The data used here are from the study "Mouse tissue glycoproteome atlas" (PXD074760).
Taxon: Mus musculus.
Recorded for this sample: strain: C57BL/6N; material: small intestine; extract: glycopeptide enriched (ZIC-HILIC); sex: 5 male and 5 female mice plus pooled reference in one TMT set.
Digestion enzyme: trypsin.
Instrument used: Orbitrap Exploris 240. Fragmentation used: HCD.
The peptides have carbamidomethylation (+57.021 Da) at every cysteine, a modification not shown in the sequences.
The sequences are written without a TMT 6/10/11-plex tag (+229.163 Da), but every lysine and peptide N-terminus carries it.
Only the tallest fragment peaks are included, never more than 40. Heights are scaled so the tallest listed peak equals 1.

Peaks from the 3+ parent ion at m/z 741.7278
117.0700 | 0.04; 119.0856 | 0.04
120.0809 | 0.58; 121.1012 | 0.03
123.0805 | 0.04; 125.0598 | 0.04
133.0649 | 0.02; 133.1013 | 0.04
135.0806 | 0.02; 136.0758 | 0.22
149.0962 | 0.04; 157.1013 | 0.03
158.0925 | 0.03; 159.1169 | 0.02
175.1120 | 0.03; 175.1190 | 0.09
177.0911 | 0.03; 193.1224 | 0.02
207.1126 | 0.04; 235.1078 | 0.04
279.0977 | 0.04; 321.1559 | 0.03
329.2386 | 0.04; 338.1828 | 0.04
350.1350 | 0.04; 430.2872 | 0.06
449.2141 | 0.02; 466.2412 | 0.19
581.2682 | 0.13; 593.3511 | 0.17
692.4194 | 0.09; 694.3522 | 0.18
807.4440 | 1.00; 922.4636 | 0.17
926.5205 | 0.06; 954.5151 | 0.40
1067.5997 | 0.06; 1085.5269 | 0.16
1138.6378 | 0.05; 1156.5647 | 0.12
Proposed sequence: VTYVDFLAYDILDQYR
Assignment confidence: near certain
Not ruled out: none
Mods: only the fixed ones | Elemental formula: C102[13C]4H156N21[15N]O30 | Calculated mass: 2222.1462 Da | Intensity explained: 90% | Bond coverage: 14 of 15 | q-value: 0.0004 | Order not fixed by the main ion series: D10-I11
Matched peaks:
117.0700 | 0.04 unknown; 119.0856 | 0.04 unknown
120.0809 | 0.58 immonium F; 121.1012 | 0.03 unknown
123.0805 | 0.04 unknown; 125.0598 | 0.04 unknown
133.0649 | 0.02 unknown; 133.1013 | 0.04 unknown
135.0806 | 0.02 unknown; 136.0758 | 0.22 immonium Y
149.0962 | 0.04 unknown; 157.1013 | 0.03 unknown
158.0925 | 0.03 y1-NH3+; 159.1169 | 0.02 unknown
175.1120 | 0.03 unknown; 175.1190 | 0.09 y1+
177.0911 | 0.03 unknown; 193.1224 | 0.02 unknown
207.1126 | 0.04 int(AY-CO); 235.1078 | 0.04 int(AY)
279.0977 | 0.04 int(YD); 321.1559 | 0.03 y2-NH3+
329.2386 | 0.04 b1+; 338.1828 | 0.04 y2+
350.1350 | 0.04 int(AYD); 430.2872 | 0.06 b2+
449.2141 | 0.02 y3-NH3+; 466.2412 | 0.19 y3+
581.2682 | 0.13 y4+; 593.3511 | 0.17 b3+
692.4194 | 0.09 b4+; 694.3522 | 0.18 y5+
807.4440 | 1.00 b5+; 922.4636 | 0.17 y7+
926.5205 | 0.06 a6+; 954.5151 | 0.40 b6+
1067.5997 | 0.06 b7+; 1085.5269 | 0.16 y8+
1138.6378 | 0.05 b8+; 1156.5647 | 0.12 y9+